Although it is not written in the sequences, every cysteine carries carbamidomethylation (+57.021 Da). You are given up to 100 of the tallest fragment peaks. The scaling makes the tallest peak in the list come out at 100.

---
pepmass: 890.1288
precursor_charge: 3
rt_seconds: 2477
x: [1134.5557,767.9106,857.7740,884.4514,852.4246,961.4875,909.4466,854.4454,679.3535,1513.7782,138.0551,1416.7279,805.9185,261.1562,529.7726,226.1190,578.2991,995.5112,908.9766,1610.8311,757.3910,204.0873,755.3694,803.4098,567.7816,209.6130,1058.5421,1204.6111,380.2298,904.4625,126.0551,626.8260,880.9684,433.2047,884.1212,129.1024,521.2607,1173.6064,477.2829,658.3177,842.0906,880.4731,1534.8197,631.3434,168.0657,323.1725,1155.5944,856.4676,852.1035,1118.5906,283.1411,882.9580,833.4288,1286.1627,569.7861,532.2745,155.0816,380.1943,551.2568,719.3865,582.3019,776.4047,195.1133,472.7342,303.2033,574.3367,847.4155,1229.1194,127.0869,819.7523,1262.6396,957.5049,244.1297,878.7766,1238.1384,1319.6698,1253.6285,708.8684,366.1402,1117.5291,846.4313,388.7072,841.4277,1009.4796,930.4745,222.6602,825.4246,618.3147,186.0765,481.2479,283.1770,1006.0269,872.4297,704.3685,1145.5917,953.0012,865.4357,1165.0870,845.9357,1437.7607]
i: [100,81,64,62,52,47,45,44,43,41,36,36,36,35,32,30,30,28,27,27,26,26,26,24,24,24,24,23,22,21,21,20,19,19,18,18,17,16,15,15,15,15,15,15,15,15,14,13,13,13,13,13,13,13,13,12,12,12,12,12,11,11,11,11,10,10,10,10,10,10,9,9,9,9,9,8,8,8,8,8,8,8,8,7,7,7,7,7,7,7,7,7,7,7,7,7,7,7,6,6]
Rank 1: PPQGGNKPQGPPPPGKPQGPPPQGDNK - 0.99
Chemical formula: C117H182N36O36
Calculated mass: 2667.3517 Da
Error: +4.8 ppm
Explained intensity: 80%
Cleavages seen: 21 of 26
Source protein: Basic salivary proline-rich protein 2 (PRB2, P02812)
Precursor neutral mass: 2667.365 Da
Stretches of unproven order: G5-N6, P17-Q18, P22-Q23, G24-D25, N26-K27
Matched peaks: {"int GP-28": 127.0869, "y1-18": 129.1024, "int GP": 155.0816, "b2": 195.1133, "int PQ": 226.1190, "y2-17": 244.1297, "y2": 261.1562, "int PQG": 283.1411, "int PGK": 283.1770, "b3": 323.1725, "b4": 380.1943, "int PPGK": 380.2298, "b8^2+": 388.7072, "y4": 433.2047, "b10-17^2+": 472.7342, "int PPPGK": 477.2829, "b10^2+": 481.2479, "b11-17^2+": 521.2607, "b11^2+": 529.7726, "b6": 551.2568, "y11^2+": 567.7816, "b12-17^2+": 569.7861, "int PPPPGK": 574.3367, "b12^2+": 578.2991, "int PQGGNK": 582.3019, "b13-17^2+": 618.3147, "b13^2+": 626.8260, "y6": 658.3177, "b7": 679.3535, "y14^2+": 708.8684, "y7": 755.3694, "y15^2+": 757.3910, "b16^2+": 767.9106, "b8": 776.4047, "y16^2+": 805.9185, "y25^3+": 825.4246, "y17-17^2+": 845.9357, "y17-17^2+ isotope": 846.4313, "y8": 852.4246, "y17^2+": 854.4454, "y26^3+": 857.7740, "b18^2+": 880.4731, "b18^2+ isotope": 880.9684, "y18^2+": 882.9580, "precursor-18^3+": 884.1212, "precursor-17^3+": 884.4514, "b9": 904.4625, "b19^2+": 908.9766, "y9": 909.4466, "b20^2+": 957.5049, "b10": 961.4875, "y20^2+": 995.5112, "b21^2+": 1006.0269, "b11": 1058.5421, "y11-17": 1117.5291, "b23^2+": 1118.5906, "y11": 1134.5557, "b12": 1155.5944, "y24-17^2+": 1165.0870, "y24^2+": 1173.6064, "b25^2+": 1204.6111, "y25-17^2+": 1229.1194, "y12": 1262.6396, "y26^2+": 1286.1627, "y13": 1319.6698, "y14": 1416.7279, "y15": 1513.7782, "b16": 1534.8197, "y16": 1610.8311}

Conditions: Sample: Homo sapiens. Sample conditions: material: stimulated saliva; extract: LysC and trypsin digest; method: nano-LC C18 reversed phase, Q Exactive HF, top12 DDA HCD. Fragmented by HCD.